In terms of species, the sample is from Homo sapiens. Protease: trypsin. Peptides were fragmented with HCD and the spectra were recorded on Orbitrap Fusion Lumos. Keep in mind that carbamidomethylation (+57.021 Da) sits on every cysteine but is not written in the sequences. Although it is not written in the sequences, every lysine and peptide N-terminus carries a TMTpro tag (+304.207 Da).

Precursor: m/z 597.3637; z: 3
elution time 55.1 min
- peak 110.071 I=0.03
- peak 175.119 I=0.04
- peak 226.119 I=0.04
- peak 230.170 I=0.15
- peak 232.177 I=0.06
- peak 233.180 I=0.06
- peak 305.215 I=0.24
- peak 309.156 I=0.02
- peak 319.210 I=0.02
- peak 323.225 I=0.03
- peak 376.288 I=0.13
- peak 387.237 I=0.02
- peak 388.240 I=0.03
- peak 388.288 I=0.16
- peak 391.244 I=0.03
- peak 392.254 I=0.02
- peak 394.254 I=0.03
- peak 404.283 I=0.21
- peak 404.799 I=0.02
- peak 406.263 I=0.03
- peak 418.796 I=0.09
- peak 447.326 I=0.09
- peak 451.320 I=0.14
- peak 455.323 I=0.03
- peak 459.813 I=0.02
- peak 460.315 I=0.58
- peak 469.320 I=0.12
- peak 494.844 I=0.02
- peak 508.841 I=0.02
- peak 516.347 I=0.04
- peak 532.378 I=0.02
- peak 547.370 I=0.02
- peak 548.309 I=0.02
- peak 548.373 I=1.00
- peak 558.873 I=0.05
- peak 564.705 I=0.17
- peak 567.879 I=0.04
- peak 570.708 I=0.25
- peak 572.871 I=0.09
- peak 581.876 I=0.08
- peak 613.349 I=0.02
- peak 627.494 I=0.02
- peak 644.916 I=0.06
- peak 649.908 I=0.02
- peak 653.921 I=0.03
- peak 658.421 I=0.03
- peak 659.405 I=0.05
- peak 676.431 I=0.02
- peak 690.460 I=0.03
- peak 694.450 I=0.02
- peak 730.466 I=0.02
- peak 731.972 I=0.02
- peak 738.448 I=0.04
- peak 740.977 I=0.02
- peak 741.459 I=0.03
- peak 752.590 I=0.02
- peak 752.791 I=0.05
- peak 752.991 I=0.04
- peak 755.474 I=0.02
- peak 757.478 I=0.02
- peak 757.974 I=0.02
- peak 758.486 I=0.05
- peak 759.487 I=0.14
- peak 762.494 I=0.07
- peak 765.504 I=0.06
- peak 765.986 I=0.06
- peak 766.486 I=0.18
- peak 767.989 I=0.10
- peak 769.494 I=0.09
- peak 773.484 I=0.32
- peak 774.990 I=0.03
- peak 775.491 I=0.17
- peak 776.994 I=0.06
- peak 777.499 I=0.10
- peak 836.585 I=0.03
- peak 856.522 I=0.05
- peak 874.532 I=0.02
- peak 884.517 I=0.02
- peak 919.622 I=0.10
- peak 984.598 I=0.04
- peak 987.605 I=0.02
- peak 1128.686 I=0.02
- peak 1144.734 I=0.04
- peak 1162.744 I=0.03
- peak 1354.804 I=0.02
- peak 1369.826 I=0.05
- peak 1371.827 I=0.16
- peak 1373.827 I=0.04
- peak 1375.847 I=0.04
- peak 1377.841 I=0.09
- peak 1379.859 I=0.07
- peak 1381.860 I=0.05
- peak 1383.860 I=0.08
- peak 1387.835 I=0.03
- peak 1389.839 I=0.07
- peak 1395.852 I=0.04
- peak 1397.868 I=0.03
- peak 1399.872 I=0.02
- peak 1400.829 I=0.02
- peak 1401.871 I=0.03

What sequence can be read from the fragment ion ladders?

The 3+ precursor at m/z 597.3637 corresponds to a neutral mass of 1789.069 Da.

Start at 19.018 (water plus a proton) and follow the y series from the C-terminus:
y1 451.320: +432.302 = K(+304.21)
y2 548.373: +97.053 = P
y3 676.431: +128.058 = Q
y4 773.484: +97.053 = P
From the final y ion to the full peptide (MH+): 1016.59 = a stretch of undetermined residues

b series, read from the N-terminus, beginning at a proton (1.007):
b1 404.283: +403.276 = V with the terminal +304.21
b2 836.585: +432.302 = K(+304.21)

b 836.585 plus y 773.484 differs from the neutral mass plus two protons by 181.01 = T(+79.97)

The matched peptide is VKT[+79.9663]PQPK, calculated mass 1789.068 Da.

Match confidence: 0.99
Explained peaks: [(548.37, "y2"), (460.32, "b3-H3PO4²⁺"), (773.48, "y4"), (305.22, "whole tag"), (404.28, "b1"), (564.71, "precursor-H3PO4³⁺"), (451.32, "y1"), (376.29, "a1"), (919.62, "b3-H3PO4"), (572.87, "b5-H3PO4²⁺"), (418.80, "b2²⁺"), (644.92, "y6-H3PO4²⁺"), (659.41, "y3-NH3"), (856.52, "y5-H3PO4"), (1144.73, "b5-H3PO4"), (226.12, "int. PQ"), (658.42, "y3-H2O"), (836.59, "b2"), (755.47, "y4-H2O"), (508.84, "b4-H3PO4²⁺"), (676.43, "y3"), (613.35, "b5-NH3²⁺")]